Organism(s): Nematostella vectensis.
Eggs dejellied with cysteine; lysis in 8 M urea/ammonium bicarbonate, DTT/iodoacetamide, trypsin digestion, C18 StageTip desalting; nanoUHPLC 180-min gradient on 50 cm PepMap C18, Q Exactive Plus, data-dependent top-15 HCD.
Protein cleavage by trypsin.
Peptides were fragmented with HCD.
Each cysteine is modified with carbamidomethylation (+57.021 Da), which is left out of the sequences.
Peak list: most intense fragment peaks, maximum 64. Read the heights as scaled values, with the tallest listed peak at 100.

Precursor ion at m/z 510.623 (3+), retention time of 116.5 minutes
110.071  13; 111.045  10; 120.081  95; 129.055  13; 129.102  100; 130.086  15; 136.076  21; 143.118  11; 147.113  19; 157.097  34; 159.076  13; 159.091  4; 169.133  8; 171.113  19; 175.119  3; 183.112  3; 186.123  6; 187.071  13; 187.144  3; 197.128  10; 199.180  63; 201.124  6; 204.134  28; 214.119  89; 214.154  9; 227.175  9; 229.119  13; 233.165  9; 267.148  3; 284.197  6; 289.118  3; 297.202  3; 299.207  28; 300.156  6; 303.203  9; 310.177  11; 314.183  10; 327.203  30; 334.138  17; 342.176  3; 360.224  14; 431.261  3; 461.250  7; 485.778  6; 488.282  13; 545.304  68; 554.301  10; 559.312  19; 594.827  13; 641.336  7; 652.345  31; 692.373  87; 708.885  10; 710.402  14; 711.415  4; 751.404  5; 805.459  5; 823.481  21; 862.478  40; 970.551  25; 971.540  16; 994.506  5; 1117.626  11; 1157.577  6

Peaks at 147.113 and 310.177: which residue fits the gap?
The observed gap, 163.064, agrees with the residue mass of tyrosine (Y), 163.063.

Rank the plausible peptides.
LLDAFFIRPFYK [99%]

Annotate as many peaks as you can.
{"129.10": "y1-18", "120.08": "imm(F)", "692.37": "b11^2", "199.18": "a2", "652.35": "y10^2", "970.55": "y7", "823.48": "y6", "136.08": "imm(Y)", "147.11": "y1", "559.31": "y8^2", "334.14": "internal DAF", "130.09": "y1-17", "710.40": "y5", "594.83": "y9^2", "310.18": "y2", "1117.63": "y8", "554.30": "y4", "708.89": "y11^2", "227.18": "b2", "300.16": "internal LDA", "485.78": "y7^2"}

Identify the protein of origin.
HECT-type E3 ubiquitin transferase (NEMVEDRAFT_v1g161803, A7RR93), residues 740 to 751.

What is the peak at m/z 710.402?
m/z 710.402 is y5: the last 5 residues (RPFYK), charge 1+.